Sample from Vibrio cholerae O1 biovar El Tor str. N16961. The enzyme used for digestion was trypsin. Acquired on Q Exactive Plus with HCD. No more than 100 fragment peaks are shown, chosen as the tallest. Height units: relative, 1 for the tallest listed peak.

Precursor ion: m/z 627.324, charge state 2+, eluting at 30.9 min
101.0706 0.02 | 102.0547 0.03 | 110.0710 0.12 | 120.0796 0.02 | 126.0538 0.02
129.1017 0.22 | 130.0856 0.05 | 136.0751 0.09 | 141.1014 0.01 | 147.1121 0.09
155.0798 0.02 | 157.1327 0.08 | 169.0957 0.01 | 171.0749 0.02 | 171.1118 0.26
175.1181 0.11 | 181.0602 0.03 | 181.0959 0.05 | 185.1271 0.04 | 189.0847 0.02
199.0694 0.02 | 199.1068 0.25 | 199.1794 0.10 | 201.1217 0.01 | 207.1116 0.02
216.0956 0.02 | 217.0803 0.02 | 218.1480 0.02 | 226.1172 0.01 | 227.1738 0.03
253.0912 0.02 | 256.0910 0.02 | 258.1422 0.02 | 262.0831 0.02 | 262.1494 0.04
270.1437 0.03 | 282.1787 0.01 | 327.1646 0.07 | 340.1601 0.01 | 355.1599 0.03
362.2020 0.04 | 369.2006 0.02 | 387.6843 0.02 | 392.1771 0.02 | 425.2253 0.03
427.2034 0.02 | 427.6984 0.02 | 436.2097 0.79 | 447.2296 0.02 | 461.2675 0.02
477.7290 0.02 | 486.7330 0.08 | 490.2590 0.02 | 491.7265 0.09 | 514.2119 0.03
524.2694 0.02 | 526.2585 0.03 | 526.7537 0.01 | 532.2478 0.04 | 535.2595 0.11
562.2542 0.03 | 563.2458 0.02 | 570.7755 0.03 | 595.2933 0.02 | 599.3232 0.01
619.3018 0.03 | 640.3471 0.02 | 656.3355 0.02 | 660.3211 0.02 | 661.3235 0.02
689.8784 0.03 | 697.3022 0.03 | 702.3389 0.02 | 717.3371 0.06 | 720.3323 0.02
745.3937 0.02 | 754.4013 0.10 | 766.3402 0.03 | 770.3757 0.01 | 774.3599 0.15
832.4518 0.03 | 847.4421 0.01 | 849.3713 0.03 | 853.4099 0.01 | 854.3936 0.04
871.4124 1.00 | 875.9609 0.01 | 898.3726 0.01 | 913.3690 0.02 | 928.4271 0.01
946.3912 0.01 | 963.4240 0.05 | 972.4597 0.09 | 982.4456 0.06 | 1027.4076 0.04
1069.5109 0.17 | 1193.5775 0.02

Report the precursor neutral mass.
M = (m/z − 1.00728) × 2 = 1252.633 Da.

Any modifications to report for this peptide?
No modification to report.

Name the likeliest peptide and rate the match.
LAPTPGGQYGHR [99%]

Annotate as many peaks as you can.
immonium Q (101.0706) | immonium H (110.0710) | immonium Y (136.0751) | internal AP-CO (141.1014) | internal PG (155.0798) | a2 (157.1327) | internal AP (169.0957) | internal PT-CO (171.1118) | y1 (175.1181) | internal PT-H2O (181.0959) | b2 (185.1271) | internal PT (199.1068) | internal APT (270.1437) | b3 (282.1787) | internal PGGQ (340.1601) | y3 (369.2006) | y7(2+) (387.6843) | y8-NH3(2+) (427.6984) | y8(2+) (436.2097) | y9-H2O(2+) (477.7290) | y9(2+) (486.7330) | y10-H2O(2+) (526.2585) | y10(2+) (535.2595) | y11(2+) (570.7755) | y5 (660.3211) | y6 (717.3371) | y7 (774.3599) | y8-NH3 (854.3936) | y8 (871.4124) | y9 (972.4597) | y10 (1069.5109)

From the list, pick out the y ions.
y1, y3, y5, y6, y7, y8, y9, y10 and y11.

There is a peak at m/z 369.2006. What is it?
That's y3 at m/z 369.2006, in other words the last 3 residues (GHR), charge 1+.

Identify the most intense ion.
The peak at m/z 871.4124 is y8: the last 8 residues (PGGQYGHR), charge 1+.